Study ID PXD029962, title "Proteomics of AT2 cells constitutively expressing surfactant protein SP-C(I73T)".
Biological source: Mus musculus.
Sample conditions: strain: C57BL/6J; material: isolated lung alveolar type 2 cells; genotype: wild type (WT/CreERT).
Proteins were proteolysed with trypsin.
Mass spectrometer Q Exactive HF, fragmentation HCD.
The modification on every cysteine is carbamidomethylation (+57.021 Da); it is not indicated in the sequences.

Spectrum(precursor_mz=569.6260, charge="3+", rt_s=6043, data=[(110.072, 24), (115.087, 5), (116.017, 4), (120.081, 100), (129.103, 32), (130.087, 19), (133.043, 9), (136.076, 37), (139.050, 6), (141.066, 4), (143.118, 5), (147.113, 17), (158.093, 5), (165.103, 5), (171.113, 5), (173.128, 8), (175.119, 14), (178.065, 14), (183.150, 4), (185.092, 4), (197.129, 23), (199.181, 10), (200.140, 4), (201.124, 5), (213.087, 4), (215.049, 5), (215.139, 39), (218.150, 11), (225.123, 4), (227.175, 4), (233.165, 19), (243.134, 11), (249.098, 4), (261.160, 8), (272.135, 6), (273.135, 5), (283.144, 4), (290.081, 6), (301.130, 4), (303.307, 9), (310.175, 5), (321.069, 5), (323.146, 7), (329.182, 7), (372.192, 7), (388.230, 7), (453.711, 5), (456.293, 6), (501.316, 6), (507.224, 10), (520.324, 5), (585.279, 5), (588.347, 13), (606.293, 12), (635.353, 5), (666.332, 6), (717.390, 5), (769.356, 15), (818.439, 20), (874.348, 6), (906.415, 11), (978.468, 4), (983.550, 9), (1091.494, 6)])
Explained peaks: y1 +K = 147.113; y2 +A = 218.150; y4 +CE = 507.224; y5 +V = 606.293; y6 +Y = 769.356; y7 +H = 906.415; y7^2 = 453.711; y9 +GQ = 1091.494; b2 +EL = 243.134; y1-H2O = 129.103; y1-NH3 = 130.087; y2-H2O = 200.140; y2-NH3 = 201.124; y3-H2O = 329.182; b2-H2O = 225.123; b3-H2O = 372.192; a2 = 215.139; int LG-CO = 143.118; int LG = 171.113; int LL-CO = 199.181; int LL = 227.175; int LF-CO = 233.165; int LF = 261.160; int HY-CO = 273.135; int CE = 290.081; int HY = 301.130; int GQH = 323.146; imm. H = 110.072; imm. F = 120.081; imm. C(cam) = 133.043; imm. Y = 136.076
Rank 1: ELFLLGQHYVCEAK
Confidence in the match: 99%
Close rivals: none close
Modified residues: only the fixed ones
Molecular formula: C78H119N19O22S
Theoretical neutral mass: 1705.8498 Da
Error: +3.7 ppm
Matched intensity: 66%
Protein: KIF-binding protein (Kifbp, Q6ZPU9)
Observed mass: 1705.856 Da
Order taken from the database: E1-L2, F3-L5, G6-Q7, C11-E12